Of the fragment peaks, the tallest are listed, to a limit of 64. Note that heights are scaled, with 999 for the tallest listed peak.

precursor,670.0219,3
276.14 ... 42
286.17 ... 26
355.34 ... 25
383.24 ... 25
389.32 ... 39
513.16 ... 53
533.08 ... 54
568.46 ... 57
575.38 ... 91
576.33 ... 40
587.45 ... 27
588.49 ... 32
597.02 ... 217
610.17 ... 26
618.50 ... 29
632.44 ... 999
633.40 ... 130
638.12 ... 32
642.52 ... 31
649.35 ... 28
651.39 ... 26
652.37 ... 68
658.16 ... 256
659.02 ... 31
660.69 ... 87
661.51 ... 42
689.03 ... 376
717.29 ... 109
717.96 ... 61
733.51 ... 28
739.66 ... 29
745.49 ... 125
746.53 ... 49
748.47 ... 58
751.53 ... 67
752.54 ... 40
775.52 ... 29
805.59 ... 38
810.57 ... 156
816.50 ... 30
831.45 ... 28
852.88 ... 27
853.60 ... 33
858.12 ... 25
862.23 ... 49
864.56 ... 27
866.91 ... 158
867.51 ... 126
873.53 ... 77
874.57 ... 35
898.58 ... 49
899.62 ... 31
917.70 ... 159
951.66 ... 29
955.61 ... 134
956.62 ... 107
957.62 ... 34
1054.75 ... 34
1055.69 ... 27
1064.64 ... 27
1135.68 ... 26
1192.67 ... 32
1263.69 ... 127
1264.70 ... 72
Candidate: VWINPDPELAGALGDAITR (near certain, 99%)
Formula: C90H142N24O28
Matched intensity: 62%
Bonds covered: 12 of 18
Order not fixed by the main ion series: V1-W2, I3-N4, P5-D6, P7-L9, D15-A16
Annotation: 276.14 -> y2 | 389.32 -> y3 | 575.38 -> y5 | 745.49 -> y7 | 816.50 -> y8 | 873.53 -> y9 | 642.52 -> y13++ | 748.47 -> y15++ | 862.23 -> y17++ | 286.17 -> b2 | 1064.64 -> b9 | 1135.68 -> b10 | 568.46 -> b10++ | 1192.67 -> b11 | 597.02 -> b11++ | 1263.69 -> b12 | 689.03 -> b13++ | 717.29 -> b14++ | 810.57 -> b16++ | 866.91 -> b17++ | 917.70 -> b18++ | 632.44 -> y6 or b12++ | 576.33 -> y5 isotope | 746.53 -> y7 isotope | 874.57 -> y9 isotope | 1264.70 -> b12 isotope

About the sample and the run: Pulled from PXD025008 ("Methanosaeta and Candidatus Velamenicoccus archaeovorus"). Sample details: run type: fraction series; organism: Methanosaeta and Candidatus Velamenicoccus archaeovorus (enrichment culture); material: cells; medium: methanogenic medium with limonene as carbon source; fraction: gel slice 10. Digestion was done with trypsin. Setup: LTQ Orbitrap Velos, CID. Fragment masses are of low resolution, good to about 0.5 m/z.